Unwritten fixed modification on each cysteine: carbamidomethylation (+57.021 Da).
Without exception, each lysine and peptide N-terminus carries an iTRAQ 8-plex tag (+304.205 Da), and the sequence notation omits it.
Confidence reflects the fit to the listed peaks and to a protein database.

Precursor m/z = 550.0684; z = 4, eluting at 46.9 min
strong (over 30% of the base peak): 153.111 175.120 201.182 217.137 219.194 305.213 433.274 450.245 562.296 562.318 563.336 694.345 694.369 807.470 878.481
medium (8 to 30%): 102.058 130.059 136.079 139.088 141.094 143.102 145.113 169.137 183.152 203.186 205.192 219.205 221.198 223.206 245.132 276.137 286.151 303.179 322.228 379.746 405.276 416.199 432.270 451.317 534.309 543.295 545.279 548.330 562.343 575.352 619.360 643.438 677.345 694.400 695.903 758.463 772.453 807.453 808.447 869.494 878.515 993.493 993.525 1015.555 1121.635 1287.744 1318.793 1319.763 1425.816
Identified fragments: 175.120 [y1], 303.179 [y2], 450.245 [y3], 563.336 [y4], 694.369 [y5], 807.453 [y6], 878.481 [y7], 993.525 [y8], 1425.816 [y9], 433.274 [b1], 562.318 [b2], 772.453 [b4], 1319.763 [b6], 695.903 [b7^2], 286.151 [y2-17], 677.345 [y5-17], 545.279 [b2-17], 405.276 [a1], 534.309 [a2], 217.137 [int LM-28], 245.132 [int LM], 276.137 [int FQ], 305.213 [cleaved tag]
Proposed sequence: QEPIKDALMLFQR (confidence 0.99)
Share of listed intensity explained: 47%
Bond coverage: 11 of 12
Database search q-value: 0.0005
Precursor neutral mass: 2196.244 Da

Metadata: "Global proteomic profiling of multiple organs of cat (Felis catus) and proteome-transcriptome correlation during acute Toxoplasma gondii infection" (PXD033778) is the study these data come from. Species sampled: Felis catus. The sample: time: 7 days post-infection. Protease for the digest: trypsin. Spectra were acquired on TripleTOF 5600.